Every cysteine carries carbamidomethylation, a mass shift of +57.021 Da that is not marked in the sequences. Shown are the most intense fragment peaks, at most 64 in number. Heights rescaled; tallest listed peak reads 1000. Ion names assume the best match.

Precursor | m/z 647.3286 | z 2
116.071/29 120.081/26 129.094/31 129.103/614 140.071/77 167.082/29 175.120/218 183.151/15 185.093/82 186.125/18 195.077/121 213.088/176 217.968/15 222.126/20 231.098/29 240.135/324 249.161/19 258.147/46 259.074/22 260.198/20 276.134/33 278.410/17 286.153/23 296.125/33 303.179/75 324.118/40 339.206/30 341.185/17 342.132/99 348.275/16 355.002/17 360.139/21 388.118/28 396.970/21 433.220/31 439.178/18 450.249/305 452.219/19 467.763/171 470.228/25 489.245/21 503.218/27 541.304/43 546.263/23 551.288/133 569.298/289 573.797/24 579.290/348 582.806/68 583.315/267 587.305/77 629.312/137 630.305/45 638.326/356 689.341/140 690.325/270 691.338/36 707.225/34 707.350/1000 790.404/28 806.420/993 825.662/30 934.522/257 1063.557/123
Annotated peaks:
175.120: y1 +R
303.179: y2 +Q
450.249: y3 +F
579.290: y4 +E
707.350: y5 +Q
806.420: y6 +V
934.522: y7 +K
467.763: y7++
1063.557: y8 +E
582.806: y9++ +T
231.098: b2 +ET
360.139: b3 +E
587.305: b5 +KV
286.153: y2-NH3
433.220: y3-NH3
689.341: y5-H2O
690.325: y5-NH3
573.797: y9-H2O++
213.088: b2-H2O
342.132: b3-H2O
470.228: b4-H2O
569.298: b5-H2O
638.326: p-H2O++
240.135: int. EK-H2O
258.147: int. EK
276.134: int. FQ
120.081: imm. F
Peptide candidates: {"ETEKVQEFQR": "99%"}
Formula: C55H88N16O20; Calculated mass: 1292.6361 Da; Share of listed intensity explained: 72%; Cleavages seen: 9 of 9; Species: Homo sapiens; Observed mass: 1292.643 Da; Residues the ladder does not order: none

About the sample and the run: The sample analysed here came from Homo sapiens. Fragmented using HCD.